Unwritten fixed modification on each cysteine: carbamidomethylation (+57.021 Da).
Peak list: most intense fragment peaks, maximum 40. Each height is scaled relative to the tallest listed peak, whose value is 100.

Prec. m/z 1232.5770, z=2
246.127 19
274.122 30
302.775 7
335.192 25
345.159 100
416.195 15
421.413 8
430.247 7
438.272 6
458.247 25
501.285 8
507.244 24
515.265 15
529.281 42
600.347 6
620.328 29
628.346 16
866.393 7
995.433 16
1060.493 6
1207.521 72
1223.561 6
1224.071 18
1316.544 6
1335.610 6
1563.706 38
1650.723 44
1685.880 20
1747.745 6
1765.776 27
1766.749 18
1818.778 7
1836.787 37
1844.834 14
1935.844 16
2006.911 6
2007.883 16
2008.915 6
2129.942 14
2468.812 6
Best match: CLALAVADSPMKPDEMDLGDSTK (prob. 99%)
PTMs: only the fixed ones; Elemental formula: C102H170N26O38S3; Theoretical neutral mass: 2463.1331 Da; Mass error: +2.6 ppm; Share of listed intensity explained: 84%; From protein: Calcium-transporting ATPase sarcoplasmic/endoplasmic reticulum type (SERCA, P22700); Position in protein: 561-583; Taxon: Drosophila melanogaster; Neutral mass: 2463.139 Da
Fragment ions:
* 345.159 = b3
* 1207.521 = y11
* 1650.723 = y15
* 529.281 = b5
* 1563.706 = y14
* 1836.787 = y17
* 274.122 = b2
* 620.328 = y6
* 1765.776 = y16
* 335.192 = y3
* 458.247 = b4
* 507.244 = y5
* 246.127 = a2
* 1224.071 = precursor-NH3(2+)
* 628.346 = b6
* 995.433 = y9
* 1935.844 = y18
* 1844.834 = b17
* 2129.942 = b20
* 501.285 = a5
* 1818.778 = y17-H2O
* 866.393 = y8
* 430.247 = a4
* 1223.561 = precursor-H2O(2+)
* 1747.745 = y16-H2O
* 1060.493 = y20(2+)
* 2006.911 = y19
* 1335.610 = y12

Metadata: Biological source: Drosophila melanogaster. Conditions of this sample: material: flight muscle. The protease here was trypsin. Instrument: Q Exactive HF; fragmentation: HCD.